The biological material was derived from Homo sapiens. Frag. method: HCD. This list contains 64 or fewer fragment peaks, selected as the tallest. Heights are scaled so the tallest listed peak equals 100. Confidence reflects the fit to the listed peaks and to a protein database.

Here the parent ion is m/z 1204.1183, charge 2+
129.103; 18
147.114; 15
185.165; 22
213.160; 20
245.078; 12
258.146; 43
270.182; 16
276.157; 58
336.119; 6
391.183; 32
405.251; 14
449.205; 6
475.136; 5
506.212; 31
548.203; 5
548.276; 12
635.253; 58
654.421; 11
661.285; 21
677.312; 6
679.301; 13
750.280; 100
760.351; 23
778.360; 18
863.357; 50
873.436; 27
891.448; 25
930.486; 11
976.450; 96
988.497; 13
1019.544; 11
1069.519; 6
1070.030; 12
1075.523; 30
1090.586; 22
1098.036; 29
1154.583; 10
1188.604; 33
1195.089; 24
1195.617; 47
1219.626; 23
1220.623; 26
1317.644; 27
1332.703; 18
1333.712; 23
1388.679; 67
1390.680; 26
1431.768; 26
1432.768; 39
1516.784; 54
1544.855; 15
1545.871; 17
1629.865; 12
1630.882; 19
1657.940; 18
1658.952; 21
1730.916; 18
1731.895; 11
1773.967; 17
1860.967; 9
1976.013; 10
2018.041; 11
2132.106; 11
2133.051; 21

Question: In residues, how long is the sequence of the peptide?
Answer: 21 residues long.

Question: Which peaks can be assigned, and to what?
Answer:
147.11  y_1
276.16  y_2
391.18  y_3
506.21  y_4
635.25  y_5
750.28  y_6
863.36  y_7
976.45  y_8
1075.52  y_9
1188.60  y_10
1317.64  y_11
1388.68  y_12
1516.78  y_13
1629.87  y_14
1730.92  y_15
930.49  y_16^2
1069.52  y_18^2
1098.04  y_19^2
1154.58  y_20^2
213.16  b_2
270.18  b_3
548.28  b_5
677.31  b_6
778.36  b_7
891.45  b_8
1019.54  b_9
1090.59  b_10
1219.63  b_11
1332.70  b_12
1431.77  b_13
1544.86  b_14
1657.94  b_15
2132.11  b_19
129.10  y_1-18
258.15  y_2-18
760.35  b_7-18
873.44  b_8-18
185.17  a_2
1195.09  parent-18^2
1195.62  parent-17^2
245.08  int. DE
336.12  int. GYD
449.21  int. LGYD
1070.03  y_18^2 iso1
1220.62  b_11 iso1
1333.71  b_12 iso1
1432.77  b_13 iso1
1545.87  b_14 iso1
1630.88  y_14 iso1
1658.95  b_15 iso1

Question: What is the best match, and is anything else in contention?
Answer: VLGYDETIKAELVLIDEDDEK
ID confidence: 99%

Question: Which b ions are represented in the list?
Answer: b2, b3, b5, b6, b7, b8, b9, b10, b11, b12, b13, b14, b15 and b19.

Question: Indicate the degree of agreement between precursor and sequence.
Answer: The calculated m/z comes out at 1204.1100, for an error of +6.9 ppm.